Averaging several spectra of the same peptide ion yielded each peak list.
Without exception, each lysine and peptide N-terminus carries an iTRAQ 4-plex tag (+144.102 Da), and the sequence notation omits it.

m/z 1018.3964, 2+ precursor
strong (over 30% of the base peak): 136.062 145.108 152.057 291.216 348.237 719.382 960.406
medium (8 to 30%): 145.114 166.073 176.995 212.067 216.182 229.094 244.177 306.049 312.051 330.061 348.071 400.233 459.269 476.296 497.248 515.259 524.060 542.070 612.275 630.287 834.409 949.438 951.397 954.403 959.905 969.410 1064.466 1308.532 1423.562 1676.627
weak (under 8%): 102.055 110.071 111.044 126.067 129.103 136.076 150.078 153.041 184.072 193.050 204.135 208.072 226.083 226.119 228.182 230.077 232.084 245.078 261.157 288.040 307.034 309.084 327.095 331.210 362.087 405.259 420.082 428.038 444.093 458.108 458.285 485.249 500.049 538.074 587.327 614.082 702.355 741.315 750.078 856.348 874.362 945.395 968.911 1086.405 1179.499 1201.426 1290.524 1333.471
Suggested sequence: VSS(ph)DDEDDDDNEQGK
Chance of being right: 0.95
Modified residues: phosphorylation on S3
Chemical formula: C70[13C]6H119N20[15N]2O41P
Intensity explained: 37%
Residues whose order the peaks leave open: S3-D4, N11-E12
What each peak is: y2 at 348.24, tag ion at 145.11, y5 at 719.38, y1 at 291.22, prec-H3PO4^2 at 969.41, y7 at 949.44, y6 at 834.41, b1 at 244.18, y3 at 476.30, y8 at 1064.47, a1 at 216.18, b4-H3PO4 at 515.26, y3-NH3 at 459.27, y10 at 1308.53, b3-H3PO4 at 400.23, y11 at 1423.56, b5-H3PO4 at 630.29, y9 at 1179.50, y3-H2O at 458.29, y5-NH3 at 702.36, b2 at 331.21, y10-H2O at 1290.52, imm(E) at 102.06, y4-H2O at 587.33, b7-H3PO4 at 874.36, b11-H3PO4 at 1333.47

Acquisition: In terms of species, the sample is from Plasmodium falciparum. Fragmentation was carried out by HCD.